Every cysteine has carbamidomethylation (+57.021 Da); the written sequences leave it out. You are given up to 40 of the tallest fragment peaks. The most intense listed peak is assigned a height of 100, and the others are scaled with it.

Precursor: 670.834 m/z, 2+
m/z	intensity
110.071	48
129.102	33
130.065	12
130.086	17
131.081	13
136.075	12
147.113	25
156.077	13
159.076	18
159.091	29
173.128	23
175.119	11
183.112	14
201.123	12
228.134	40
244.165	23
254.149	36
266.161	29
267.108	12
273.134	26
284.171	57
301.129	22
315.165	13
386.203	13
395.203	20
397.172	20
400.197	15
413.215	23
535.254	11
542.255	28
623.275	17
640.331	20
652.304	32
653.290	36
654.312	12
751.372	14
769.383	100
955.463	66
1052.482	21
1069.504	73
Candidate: ASINWVQEEHK
Confidence: 99%
Also possible: -
Mods: none
Chemical formula: C59H89N17O19
Theoretical neutral mass: 1339.6521 Da
Matched intensity: 89%
Cleavages seen: 8 of 10
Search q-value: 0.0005
Organism: Mytilus edulis
Assignments: 769.38 [y6] | 1069.50 [y8] | 955.46 [y7] | 284.17 [y2] | 110.07 [immonium H] | 228.13 [int. IN] | 653.29 [y5-17] | 254.15 [b3-18] | 129.10 [y1-18] | 652.30 [y5-18] | 266.16 [y2-18] | 159.09 [immonium W] | 542.26 [y4] | 273.13 [int. NW-28] | 147.11 [y1] | 173.13 [int. SI-28] | 413.22 [y3] | 244.17 [a3] | 301.13 [int. NW] | 1052.48 [y8-17] | 395.20 [y3-18] | 159.08 [b2] | 130.09 [y1-17] | 400.20 [int. NWV] | 751.37 [y6-18] | 183.11 [int. SI-18] | 131.08 [a2] | 315.17 [int. SIN] | 386.20 [b4] | 201.12 [int. SI] | 267.11 [int. EH] | 535.25 [y8^2]

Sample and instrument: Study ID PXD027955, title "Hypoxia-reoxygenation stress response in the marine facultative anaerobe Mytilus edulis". Organism of origin: Mytilus edulis. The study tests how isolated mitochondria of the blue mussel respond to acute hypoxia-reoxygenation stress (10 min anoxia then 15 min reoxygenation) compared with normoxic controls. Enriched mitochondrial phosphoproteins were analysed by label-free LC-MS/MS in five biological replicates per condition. Experimental condition: material: digestive gland mitochondria; extract: phosphoprotein enrichment; treatment: hypoxia-reoxygenation (10 min anoxia, 15 min reoxygenation). Proteins were cut into peptides with trypsin. What were the spectra measured on? Q Exactive.